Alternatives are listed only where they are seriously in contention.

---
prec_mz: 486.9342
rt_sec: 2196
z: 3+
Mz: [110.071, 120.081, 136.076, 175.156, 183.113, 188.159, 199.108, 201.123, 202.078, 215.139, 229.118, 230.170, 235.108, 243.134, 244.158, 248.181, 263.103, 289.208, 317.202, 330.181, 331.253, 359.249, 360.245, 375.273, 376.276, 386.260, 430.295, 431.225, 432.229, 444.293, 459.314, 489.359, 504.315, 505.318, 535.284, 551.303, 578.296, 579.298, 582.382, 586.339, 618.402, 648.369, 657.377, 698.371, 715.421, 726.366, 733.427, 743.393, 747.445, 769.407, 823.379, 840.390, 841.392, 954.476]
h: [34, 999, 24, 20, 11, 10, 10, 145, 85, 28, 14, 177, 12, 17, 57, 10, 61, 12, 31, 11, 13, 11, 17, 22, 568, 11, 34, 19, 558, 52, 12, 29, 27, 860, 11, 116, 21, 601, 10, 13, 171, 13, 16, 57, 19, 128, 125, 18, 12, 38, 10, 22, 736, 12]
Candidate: (+229.16)-SDFFDIEK(+229.16)
Confidence: 0.99
Theoretical neutral mass: 1457.7808 Da
Share of listed intensity explained: 90%
Bond coverage: 7 of 7
Neutral mass: 1457.781 Da
Ions assigned:
120.081	immonium F
505.318	y2
841.392	b5
579.298	b3
376.276	y1
432.229	b2
230.170	cleaved tag
618.402	y3
201.123	DI-CO internal
726.366	b4
733.427	y4
551.303	a3
263.103	DF internal
244.158	y2-H2O²⁺
698.371	a4
317.202	b1
215.139	IE-CO internal
715.421	y4-H2O
243.134	IE internal
229.118	DI internal
954.476	b6
235.108	DF-CO internal
289.208	a1
359.249	y1-NH3
823.379	b5-H2O

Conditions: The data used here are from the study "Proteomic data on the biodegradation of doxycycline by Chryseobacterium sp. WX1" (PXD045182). In terms of species, the sample is from Chryseobacterium sp. P567. Sample conditions: strain: WX1; material: cells; time: 24 h; medium: doxycycline degradation medium. Protease used: trypsin. Fragment spectra were generated by HCD and measured on Orbitrap Exploris 480.